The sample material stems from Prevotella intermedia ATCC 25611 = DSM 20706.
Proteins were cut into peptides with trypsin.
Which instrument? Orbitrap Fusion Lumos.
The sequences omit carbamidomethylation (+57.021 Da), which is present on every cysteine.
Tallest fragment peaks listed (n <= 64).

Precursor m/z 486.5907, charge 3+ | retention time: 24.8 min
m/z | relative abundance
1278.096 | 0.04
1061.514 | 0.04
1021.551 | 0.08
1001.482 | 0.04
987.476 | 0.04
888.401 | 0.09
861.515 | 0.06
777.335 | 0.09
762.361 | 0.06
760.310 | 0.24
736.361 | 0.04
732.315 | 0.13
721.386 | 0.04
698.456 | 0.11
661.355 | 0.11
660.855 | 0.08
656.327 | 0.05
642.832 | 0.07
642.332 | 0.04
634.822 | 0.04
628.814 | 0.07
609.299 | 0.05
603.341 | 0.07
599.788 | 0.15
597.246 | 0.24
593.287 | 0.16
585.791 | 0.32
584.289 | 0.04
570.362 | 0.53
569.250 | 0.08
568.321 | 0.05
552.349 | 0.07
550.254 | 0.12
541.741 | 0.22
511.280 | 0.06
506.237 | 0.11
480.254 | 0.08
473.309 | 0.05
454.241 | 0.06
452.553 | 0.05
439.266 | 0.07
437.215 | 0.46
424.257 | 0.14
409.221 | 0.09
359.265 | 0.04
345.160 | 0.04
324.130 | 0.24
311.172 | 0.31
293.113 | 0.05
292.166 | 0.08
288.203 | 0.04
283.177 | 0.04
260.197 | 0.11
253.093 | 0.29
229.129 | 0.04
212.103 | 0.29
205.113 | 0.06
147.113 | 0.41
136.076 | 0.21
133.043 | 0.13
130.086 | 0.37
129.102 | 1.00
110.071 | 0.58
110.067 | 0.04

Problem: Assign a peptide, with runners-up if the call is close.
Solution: HDAICYKPNVLK (almost certain)

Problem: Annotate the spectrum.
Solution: imm H = 110.071 | y1-H2O = 129.102 | y1-NH3 = 130.086 | imm C(cam) = 133.043 | imm Y = 136.076 | y1 = 147.113 | int PN = 212.103 | b2 = 253.093 | y2 = 260.197 | int YK = 292.166 | int PNV = 311.172 | b3 = 324.130 | int AIC = 345.160 | y3 = 359.265 | a4 = 409.221 | int PNVL = 424.257 | b4 = 437.215 | int KPNV = 439.266 | y4 = 473.309 | y8++ = 511.280 | b9-NH3++ = 541.741 | b9++ = 550.254 | a5 = 569.250 | y5 = 570.362 | b5 = 597.246 | b10++ = 599.788 | y10++ = 603.341 | b11++ = 656.327 | y11++ = 660.855 | y11++ isotope = 661.355 | y6 = 698.456 | a6 = 732.315 | b6 = 760.310 | y7 = 861.515 | b7 = 888.401 | y8 = 1021.551

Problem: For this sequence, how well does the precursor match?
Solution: With a calculated m/z of 486.5905, the error comes to +0.4 ppm.